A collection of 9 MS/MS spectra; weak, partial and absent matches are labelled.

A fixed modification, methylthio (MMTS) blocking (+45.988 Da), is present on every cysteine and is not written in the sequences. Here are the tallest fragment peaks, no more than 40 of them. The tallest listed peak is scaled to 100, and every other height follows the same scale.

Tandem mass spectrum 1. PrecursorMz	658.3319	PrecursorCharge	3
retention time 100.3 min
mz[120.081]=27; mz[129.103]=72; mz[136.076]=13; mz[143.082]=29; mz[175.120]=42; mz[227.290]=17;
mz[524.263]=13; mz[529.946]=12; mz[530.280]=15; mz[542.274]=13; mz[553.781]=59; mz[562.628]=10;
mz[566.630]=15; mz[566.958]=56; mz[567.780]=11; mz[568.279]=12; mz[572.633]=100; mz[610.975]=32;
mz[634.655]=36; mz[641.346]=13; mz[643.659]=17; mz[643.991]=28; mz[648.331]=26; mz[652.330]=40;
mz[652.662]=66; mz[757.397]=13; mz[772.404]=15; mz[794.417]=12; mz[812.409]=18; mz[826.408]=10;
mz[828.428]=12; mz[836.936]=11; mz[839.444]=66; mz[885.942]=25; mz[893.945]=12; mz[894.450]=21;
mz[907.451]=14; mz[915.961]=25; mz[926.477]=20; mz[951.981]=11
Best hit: AADQGLVILQSPTVGYFR, carrying a calcium ion in place of two protons (+37.947 Da) at an undetermined site
Est. probability: 0.40
Alternatives: none close
Precursor neutral mass: 1971.974 Da
Interpreted peaks: precursor-17^3 (652.66), y7 (839.44), y1 (175.12), precursor-18^3 (652.33), y17^3 (634.66), y16^3 (610.98), b2 (143.08), Imm-F (120.08), y16^2 (915.96), y8 (926.48), y16-17^2 (907.45), y5 (641.35), y4-18 (524.26), y4 (542.27), Imm-Y (136.08)

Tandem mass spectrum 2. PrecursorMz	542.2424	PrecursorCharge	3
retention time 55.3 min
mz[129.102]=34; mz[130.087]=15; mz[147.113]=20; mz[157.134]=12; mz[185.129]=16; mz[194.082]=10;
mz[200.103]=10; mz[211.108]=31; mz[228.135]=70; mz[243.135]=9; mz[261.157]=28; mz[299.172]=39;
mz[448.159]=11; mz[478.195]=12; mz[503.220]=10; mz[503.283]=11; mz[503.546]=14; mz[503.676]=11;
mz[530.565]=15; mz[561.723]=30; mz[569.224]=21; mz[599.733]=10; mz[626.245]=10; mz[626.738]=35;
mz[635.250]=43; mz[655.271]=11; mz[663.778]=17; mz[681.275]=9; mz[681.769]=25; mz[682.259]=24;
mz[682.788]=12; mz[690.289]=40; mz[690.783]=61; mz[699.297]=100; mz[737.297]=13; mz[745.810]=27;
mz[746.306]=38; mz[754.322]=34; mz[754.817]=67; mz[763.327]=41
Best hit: VQALEEANNDLENK plus a calcium ion in place of two protons (+37.947 Da), site not determined
Est. probability: 0.90
Alternatives: none close
Precursor neutral mass: 1623.705 Da
Interpreted peaks: y12^2 (699.30), b2 (228.14), y13-17^2 (754.82), y12-17^2 (690.78), y13^2 (763.33), y12-18^2 (690.29), b3 (299.17), y1-18 (129.10), y13-18^2 (754.32), b2-17 (211.11), y2 (261.16), y1 (147.11), y11^2 (663.78), AL internal (185.13), y1-17 (130.09), AL-28 internal (157.13), y8^2 (478.20), y11-17^2 (655.27), y4 (503.28), QA internal (200.10), LE internal (243.14)

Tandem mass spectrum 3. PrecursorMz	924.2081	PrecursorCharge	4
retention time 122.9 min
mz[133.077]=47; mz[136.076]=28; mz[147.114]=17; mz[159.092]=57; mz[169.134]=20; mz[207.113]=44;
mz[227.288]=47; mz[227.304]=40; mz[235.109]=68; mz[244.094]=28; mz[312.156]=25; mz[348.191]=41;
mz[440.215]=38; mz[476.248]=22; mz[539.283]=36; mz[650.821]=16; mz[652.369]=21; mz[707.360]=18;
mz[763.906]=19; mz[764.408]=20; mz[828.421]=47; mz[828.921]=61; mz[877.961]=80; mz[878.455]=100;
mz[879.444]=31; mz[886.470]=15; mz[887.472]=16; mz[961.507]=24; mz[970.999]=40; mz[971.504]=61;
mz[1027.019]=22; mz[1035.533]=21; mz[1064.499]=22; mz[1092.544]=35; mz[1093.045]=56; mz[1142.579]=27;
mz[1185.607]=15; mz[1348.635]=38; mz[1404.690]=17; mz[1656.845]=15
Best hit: AYIPVDQVIN[Ammonia-loss]GEEVDQWVEILDNDRNPIQGGSK
Est. probability: 0.35
Alternatives: none close
Precursor neutral mass: 3692.803 Da
Interpreted peaks: y16^2 iso1 (878.46), y16^2 (877.96), b2 (235.11), y15^2 iso1 (828.92), y17^2 iso1 (971.50), Imm-W (159.09), y19^2 iso1 (1093.05), y15^2 (828.42), a2 (207.11), b3 (348.19), y17^2 (971.00), PVDQ internal (440.22), PVDQV internal (539.28), y19^2 (1092.54), DQ internal (244.09), Imm-Y (136.08), PVD internal (312.16), y5 (476.25), PVDQVI internal (652.37), y14^2 iso1 (764.41), y14^2 (763.91), y13^2 (707.36), y1 (147.11), y25^2 (1404.69), y12^2 (650.82), b8 iso1 (887.47), b8 (886.47), y11 (1185.61)

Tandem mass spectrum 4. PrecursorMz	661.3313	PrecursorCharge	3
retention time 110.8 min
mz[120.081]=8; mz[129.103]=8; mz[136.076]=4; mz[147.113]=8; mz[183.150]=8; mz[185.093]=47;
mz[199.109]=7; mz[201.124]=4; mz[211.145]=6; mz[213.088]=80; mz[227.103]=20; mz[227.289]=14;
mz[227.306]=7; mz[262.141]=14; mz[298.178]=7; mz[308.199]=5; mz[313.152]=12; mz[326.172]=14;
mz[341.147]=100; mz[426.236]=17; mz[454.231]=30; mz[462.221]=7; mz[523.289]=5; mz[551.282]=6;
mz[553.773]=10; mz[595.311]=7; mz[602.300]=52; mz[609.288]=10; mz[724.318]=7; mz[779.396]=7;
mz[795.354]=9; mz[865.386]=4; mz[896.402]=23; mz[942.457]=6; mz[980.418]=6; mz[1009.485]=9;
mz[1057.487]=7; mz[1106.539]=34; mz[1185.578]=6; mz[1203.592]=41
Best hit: [Delta:H(2)C(2)]-DAIPENLPPLTADFAEDK
Est. probability: 0.85
Alternatives: none close
Precursor neutral mass: 1980.972 Da
Interpreted peaks: PEN internal (341.15), b2 (213.09), y11^2 (602.30), a2 (185.09), y11 (1203.59), y10 (1106.54), IPEN internal (454.23), y8 (896.40), PE internal (227.10), y2 (262.14), b3 (326.17), y10^2 (553.77), y5 (609.29), y7 (795.35), y9 (1009.49), y1 (147.11), Imm-F (120.08), y1-18 (129.10), IP-28 internal (183.15), b7 (779.40), a3 (298.18), PE-28 internal (199.11), y6 (724.32), PPLTAD internal (595.31), y4 (462.22), IP internal (211.15), y11-18 (1185.58), PENLP internal (551.28), LPP internal (308.20)

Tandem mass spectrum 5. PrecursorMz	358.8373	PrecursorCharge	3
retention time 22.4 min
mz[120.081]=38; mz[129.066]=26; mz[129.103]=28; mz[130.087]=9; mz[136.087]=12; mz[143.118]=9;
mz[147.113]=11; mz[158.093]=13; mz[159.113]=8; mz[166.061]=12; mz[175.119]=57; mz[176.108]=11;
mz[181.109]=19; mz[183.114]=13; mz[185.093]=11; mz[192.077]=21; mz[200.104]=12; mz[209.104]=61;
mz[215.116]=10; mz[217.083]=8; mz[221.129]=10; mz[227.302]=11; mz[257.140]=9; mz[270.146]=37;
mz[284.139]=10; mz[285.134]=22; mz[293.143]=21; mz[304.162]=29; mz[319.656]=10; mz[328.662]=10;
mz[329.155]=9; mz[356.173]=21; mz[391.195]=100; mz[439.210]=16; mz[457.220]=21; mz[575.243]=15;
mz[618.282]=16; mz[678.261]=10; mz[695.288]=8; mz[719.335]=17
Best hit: AHFTASS[Dehydrated]SER
Est. probability: 0.45
Alternatives: AHFTAS[Dehydrated]SSER (confidence 0.40)
Precursor neutral mass: 1073.490 Da
Interpreted peaks, taking the likeliest candidate: y3 (391.20), b2 (209.10), y1 (175.12), Imm-F (120.08), y2 (304.16), HF internal (285.13), b4 (457.22), b3 (356.17), a2 (181.11), y7 (719.34), b4-18 (439.21), y6 (618.28), y1-17 (158.09), HF-28 internal (257.14), SE internal (217.08)

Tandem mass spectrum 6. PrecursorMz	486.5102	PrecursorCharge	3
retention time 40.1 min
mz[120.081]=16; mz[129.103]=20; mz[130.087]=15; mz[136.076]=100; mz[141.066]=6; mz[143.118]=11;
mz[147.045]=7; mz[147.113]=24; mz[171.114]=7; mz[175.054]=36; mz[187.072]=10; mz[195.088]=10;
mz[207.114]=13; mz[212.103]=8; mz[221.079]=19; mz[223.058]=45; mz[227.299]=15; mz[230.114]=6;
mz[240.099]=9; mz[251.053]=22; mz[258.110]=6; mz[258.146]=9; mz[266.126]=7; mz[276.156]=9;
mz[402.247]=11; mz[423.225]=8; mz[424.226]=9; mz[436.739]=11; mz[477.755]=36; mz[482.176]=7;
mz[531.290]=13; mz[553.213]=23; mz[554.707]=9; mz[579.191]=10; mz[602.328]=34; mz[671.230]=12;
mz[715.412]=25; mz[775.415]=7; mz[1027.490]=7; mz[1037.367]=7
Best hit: TCVADESH[Oxidation]AGCEK
Est. probability: 0.70
Alternatives: none close
Precursor neutral mass: 1456.509 Da
Interpreted peaks: a2 (223.06), y1 (147.11), y5 (553.21), b2 (251.05), y1-18 (129.10), y1-17 (130.09), y2-18 (258.15), y10^2 (554.71), y2 (276.16), y4 (482.18), y9 (1037.37)

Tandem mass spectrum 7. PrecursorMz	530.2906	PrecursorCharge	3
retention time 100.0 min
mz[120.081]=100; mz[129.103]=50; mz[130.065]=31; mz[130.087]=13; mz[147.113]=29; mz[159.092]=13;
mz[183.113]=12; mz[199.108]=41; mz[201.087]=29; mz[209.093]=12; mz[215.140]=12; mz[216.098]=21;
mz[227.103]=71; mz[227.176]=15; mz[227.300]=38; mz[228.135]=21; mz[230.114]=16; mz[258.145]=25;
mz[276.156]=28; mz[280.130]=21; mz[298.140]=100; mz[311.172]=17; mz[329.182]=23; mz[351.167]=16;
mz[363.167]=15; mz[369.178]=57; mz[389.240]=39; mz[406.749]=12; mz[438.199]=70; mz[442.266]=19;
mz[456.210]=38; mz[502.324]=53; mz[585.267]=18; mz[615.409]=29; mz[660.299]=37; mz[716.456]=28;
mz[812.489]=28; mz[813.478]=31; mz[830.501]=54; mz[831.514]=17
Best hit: [Delta:H(2)C(2)]-EAAASFGVNTILLEK
Est. probability: 0.90
Alternatives: none close
Precursor neutral mass: 1587.850 Da
Interpreted peaks: b3 (298.14), Imm-F (120.08), b2 (227.10), b5-18 (438.20), b4 (369.18), y7 (830.50), y4 (502.32), y1-18 (129.10), a2 (199.11), y3 (389.24), b5 (456.21), b7 (660.30), y7-17 (813.48), y1 (147.11), y5 (615.41), y2 (276.16), y6 (716.46), y7-18 (812.49), y2-18 (258.15), NTI internal (329.18), NT internal (216.10), b3-18 (280.13), NTIL internal (442.27), b6-18 (585.27), NTI-18 internal (311.17), AAS internal (230.11), b4-18 (351.17), ASFG internal (363.17), IL internal (227.18), y1-17 (130.09), TI internal (215.14), y7-18^2 (406.75), b2-18 (209.09)

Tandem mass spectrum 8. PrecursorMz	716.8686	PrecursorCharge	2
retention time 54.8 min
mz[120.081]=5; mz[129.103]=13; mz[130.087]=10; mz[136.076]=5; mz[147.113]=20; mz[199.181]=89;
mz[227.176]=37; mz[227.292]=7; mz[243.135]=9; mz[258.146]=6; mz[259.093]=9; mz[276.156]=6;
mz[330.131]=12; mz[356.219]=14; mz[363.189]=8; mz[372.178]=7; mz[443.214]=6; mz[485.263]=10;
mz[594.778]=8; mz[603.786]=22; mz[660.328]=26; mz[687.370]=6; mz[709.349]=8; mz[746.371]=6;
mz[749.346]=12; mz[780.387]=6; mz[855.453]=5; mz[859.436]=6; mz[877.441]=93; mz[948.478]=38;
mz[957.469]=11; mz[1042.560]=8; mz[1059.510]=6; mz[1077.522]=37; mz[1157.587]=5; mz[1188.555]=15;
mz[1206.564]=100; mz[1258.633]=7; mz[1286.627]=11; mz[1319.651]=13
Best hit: unassigned
Precursor neutral mass: 1431.723 Da

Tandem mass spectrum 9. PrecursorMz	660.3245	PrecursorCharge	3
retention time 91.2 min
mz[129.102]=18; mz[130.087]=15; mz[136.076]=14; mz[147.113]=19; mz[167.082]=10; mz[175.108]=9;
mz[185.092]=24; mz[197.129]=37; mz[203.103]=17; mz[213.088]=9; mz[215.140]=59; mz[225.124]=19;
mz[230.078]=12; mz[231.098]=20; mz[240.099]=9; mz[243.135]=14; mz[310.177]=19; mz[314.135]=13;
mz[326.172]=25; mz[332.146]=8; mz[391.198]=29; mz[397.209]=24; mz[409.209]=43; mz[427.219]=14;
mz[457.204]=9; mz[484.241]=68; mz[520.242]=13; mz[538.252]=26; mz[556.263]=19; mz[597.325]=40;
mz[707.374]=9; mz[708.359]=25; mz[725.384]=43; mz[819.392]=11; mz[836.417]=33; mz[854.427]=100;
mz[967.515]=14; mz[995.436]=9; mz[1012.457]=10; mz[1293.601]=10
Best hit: ELTT[Dehydrated]EIDNNIEQISSYK
Est. probability: 0.50
Alternatives: ELT[Dehydrated]TEIDNNIEQISSYK (confidence 0.30); ELTTE[Dehydrated]IDNNIEQISSYK (confidence 0.10)
Precursor neutral mass: 1977.952 Da
Interpreted peaks, taking the likeliest candidate: y7 (854.43), y4 (484.24), a2 (215.14), b4-18 (409.21), y6 (725.38), y5 (597.33), y7-18 (836.42), b5-18 (538.25), y6-17 (708.36), b3-18 (326.17), TT[Dehydrated] internal (185.09), y3 (397.21), y1 (147.11), y2 (310.18), b5 (556.26), b2-18 (225.12), y1-18 (129.10), y1-17 (130.09), b2 (243.14), Imm-Y (136.08), b4 (427.22), y8 (967.52), TT[Dehydrated]E internal (314.14), DN internal (230.08), TT[Dehydrated]-18 internal (167.08), y11-17 (1293.60), b9 (1012.46), IDNN internal (457.20), b9-17 (995.44), y6-18 (707.37), T[Dehydrated]E internal (213.09)

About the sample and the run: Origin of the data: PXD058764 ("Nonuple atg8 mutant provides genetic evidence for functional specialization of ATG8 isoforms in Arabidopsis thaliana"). Source organism: Arabidopsis thaliana. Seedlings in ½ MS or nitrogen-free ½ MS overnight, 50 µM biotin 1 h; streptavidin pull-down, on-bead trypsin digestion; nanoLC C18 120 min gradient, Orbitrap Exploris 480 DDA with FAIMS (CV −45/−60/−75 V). Sample details: strain: Col-0; material: seedlings, 7-day-old; extract: streptavidin pull-down of biotinylated proteins, on-bead trypsin digest. Digest: trypsin. Peptides were fragmented with HCD and the spectra were recorded on Orbitrap Exploris 480.